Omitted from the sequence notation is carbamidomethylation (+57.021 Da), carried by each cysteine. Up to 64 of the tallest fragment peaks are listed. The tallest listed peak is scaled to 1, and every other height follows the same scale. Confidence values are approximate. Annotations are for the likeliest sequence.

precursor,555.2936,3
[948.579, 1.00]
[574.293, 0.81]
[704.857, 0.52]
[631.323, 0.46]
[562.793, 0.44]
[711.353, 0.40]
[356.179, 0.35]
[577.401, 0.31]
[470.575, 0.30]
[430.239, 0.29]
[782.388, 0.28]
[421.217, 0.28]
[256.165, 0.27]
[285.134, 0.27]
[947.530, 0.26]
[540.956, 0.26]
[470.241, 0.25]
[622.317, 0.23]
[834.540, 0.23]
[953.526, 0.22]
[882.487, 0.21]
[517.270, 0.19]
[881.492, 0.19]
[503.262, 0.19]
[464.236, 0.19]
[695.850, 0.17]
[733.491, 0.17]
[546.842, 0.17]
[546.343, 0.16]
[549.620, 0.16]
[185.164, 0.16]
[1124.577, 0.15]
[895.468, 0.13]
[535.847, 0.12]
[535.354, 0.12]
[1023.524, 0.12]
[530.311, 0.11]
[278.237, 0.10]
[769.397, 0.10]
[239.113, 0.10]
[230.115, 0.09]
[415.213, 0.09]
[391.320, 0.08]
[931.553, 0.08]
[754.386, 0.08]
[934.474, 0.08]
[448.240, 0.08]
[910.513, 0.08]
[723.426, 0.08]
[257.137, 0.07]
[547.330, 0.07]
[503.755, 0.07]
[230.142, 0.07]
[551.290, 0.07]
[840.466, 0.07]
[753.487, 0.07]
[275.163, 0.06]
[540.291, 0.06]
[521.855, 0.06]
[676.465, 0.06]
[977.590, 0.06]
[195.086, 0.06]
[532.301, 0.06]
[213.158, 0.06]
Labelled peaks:
y4 430.239
y5 517.270
y6 574.293
y7 711.353
y7++ 356.179
y8 782.388
y9 895.468
y9++ 448.240
y10 1023.524
y11 1124.577
y11++ 562.793
y12++ 631.323
y12+++ 421.217
y13++ 704.857
y13+++ 470.241
y14++ 754.386
b2 256.165
b4 540.291
b6 769.397
b7 882.487
b8 953.526
y10-H2O++ 503.262
y10-NH3++ 503.755
y12-H2O++ 622.317
y13-H2O++ 695.850
parent-NH3+++ 549.620
int(HG) 195.086
int(TQ) 230.115
int(HT) 239.113
int(FH-CO) 257.137
int(FH) 285.134
y13+++ isotope 470.575
Hits:
  (carb)-LVFHTQLAHGSPTGR: confident, 99%
Modifications: carbamylation on the N-terminus | Precursor error: -0.0 ppm | Protein: PDZ domain-containing protein GIPC1 (GIPC1, O14908) | Position in protein: 58-72 | Residues whose order the peaks leave open: P12-R15

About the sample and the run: The analysed material came from Homo sapiens. Recorded for this sample: strain: BT-474; material: cultured breast cancer cells; extract: full proteome, hydrophilic strong anion exchange fractionation; fraction: 2. The protein sample was treated with trypsin for digestion. Acquired with HCD fragmentation.